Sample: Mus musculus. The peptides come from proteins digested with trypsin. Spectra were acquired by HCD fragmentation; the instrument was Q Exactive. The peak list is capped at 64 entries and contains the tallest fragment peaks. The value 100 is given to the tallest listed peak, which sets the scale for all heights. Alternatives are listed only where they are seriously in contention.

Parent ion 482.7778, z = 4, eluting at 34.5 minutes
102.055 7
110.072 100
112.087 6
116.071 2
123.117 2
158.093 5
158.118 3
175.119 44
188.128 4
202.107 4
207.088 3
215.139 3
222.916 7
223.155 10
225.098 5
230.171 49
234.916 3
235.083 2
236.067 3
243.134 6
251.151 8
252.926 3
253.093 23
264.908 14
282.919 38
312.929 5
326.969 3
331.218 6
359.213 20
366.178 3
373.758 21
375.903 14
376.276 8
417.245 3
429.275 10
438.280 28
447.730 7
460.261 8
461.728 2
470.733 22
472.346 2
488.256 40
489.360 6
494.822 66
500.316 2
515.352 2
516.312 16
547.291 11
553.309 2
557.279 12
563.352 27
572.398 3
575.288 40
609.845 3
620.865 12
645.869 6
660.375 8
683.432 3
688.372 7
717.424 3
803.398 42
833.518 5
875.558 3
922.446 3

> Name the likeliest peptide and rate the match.
1) (tmt)-EESLDHLETLK(tmt)R: 0.99

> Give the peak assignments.
102.055 = immonium E, 110.072 = immonium H, 112.087 = immonium R-NH3, 158.093 = y1-NH3, 175.119 = y1, 215.139 = internal TL, 223.155 = internal HL-CO, 225.098 = internal DH-CO, 230.171 = intact tag, 243.134 = internal LE, 251.151 = internal HL, 253.093 = internal DH, 331.218 = a1, 359.213 = b1, 366.178 = internal LDH, 373.758 = y4 2+, 375.903 = y7 3+, 429.275 = y5-H2O 2+, 438.280 = y5 2+, 460.261 = a2, 461.728 = b6-H2O 2+, 470.733 = b6 2+, 488.256 = b2, 494.822 = y6 2+, 515.352 = y2-NH3, 547.291 = a3, 557.279 = b3-H2O, 563.352 = y7 2+, 572.398 = internal TLK(tmt), 575.288 = b3, 620.865 = y8 2+, 660.375 = a4, 688.372 = b4, 803.398 = b5, 875.558 = y5, 922.446 = b6-H2O

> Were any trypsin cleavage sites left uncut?
1 (after K11).

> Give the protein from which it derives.
Myosin-1 (Myh1, Q5SX40), residues 1496 to 1507.

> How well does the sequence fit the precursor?
Calc. m/z 482.7768, error +2.1 ppm.

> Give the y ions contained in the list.
y1, y4, y5, y6, y7 and y8.